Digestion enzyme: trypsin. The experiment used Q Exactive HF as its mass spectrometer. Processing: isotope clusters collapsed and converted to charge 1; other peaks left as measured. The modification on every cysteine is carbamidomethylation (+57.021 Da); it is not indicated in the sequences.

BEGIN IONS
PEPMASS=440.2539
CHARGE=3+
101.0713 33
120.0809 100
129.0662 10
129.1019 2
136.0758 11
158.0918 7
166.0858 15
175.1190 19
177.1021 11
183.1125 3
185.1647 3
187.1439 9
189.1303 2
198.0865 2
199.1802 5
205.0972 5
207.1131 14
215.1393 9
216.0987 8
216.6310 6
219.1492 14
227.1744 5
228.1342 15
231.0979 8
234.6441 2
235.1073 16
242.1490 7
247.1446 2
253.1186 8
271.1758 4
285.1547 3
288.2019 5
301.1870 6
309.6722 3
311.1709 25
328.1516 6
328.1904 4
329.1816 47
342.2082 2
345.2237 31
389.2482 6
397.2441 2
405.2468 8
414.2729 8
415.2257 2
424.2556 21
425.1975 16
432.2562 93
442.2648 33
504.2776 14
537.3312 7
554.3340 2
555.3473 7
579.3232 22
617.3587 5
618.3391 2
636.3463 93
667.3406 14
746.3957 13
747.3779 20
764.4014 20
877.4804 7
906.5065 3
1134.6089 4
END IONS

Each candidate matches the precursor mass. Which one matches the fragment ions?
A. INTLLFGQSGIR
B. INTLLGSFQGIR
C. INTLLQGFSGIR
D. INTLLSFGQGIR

C
Per candidate, the matched b and y ions number 11 for A, 9 for B, 13 for C and 9 for D.

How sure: 99%
Peak identities: imm. Q 101.0713; imm. F 120.0809; y1-NH3 158.0918; y1 175.1190; int GF-CO 177.1021; int TL-CO 187.1439; int NT-H2O 198.0865; int LL-CO 199.1802; int GF 205.0972; int FS-CO 207.1131; int TL 215.1393; int NT 216.0987; y4(2+) 216.6310; int LL 227.1744; b2 228.1342; int FS 235.1073; int LQ 242.1490; y2-NH3 271.1758; y2 288.2019; a3 301.1870; y6-H2O(2+) 309.6722; b3-H2O 311.1709; b3 329.1816; y3 345.2237; a4 414.2729; y4-NH3 415.2257; b4-H2O 424.2556; y4 432.2562; b4 442.2648; b5-H2O 537.3312; b5 555.3473; y5 579.3232; y6-H2O 618.3391; y6 636.3463; y7-H2O 746.3957; y7-NH3 747.3779; y7 764.4014; y8 877.4804